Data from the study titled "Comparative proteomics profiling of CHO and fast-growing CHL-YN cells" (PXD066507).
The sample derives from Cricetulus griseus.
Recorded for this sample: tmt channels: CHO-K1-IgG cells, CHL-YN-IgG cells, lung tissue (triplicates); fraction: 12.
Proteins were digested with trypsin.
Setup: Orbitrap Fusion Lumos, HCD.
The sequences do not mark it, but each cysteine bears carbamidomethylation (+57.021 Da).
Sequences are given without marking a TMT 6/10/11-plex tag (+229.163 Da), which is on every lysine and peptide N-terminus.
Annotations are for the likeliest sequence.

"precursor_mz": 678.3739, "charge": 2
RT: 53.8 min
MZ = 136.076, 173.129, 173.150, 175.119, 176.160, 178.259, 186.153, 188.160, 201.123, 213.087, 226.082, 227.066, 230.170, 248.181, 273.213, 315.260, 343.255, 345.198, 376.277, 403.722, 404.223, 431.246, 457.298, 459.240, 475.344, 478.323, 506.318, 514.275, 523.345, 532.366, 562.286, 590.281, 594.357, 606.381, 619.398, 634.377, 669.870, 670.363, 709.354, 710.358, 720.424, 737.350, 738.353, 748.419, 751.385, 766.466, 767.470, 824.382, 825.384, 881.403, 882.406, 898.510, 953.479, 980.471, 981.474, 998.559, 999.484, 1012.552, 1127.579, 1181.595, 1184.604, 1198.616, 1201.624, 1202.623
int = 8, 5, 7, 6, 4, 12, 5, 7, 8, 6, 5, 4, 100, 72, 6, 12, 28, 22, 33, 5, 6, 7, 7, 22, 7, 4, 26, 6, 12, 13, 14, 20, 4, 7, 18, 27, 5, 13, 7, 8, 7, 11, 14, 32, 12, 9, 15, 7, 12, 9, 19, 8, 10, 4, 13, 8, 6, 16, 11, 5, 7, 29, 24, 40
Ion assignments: {"376.277": "y1 +K", "475.344": "y2 +V", "532.366": "y3 +G", "619.398": "y4 +S", "766.466": "y5 +F", "345.198": "b1 +D", "459.240": "b2 +N", "590.281": "b3 +M", "737.350": "b4 +F", "824.382": "b5 +S", "881.403": "b6 +G", "980.471": "b7 +V", "431.246": "a2", "562.286": "a3", "709.354": "a4", "230.170": "cleaved tag"}
Possible sequences:
  DNMFSGVK (0.99)
Modifications: only the fixed ones
Precursor error: +0.9 ppm
Backbone bonds with an ion: 7 of 7
From protein: Glucose-6-phosphate isomerase (GPI, P50309)
Location: 82-89
Precursor neutral mass: 1354.733 Da
Stretches of unproven order: none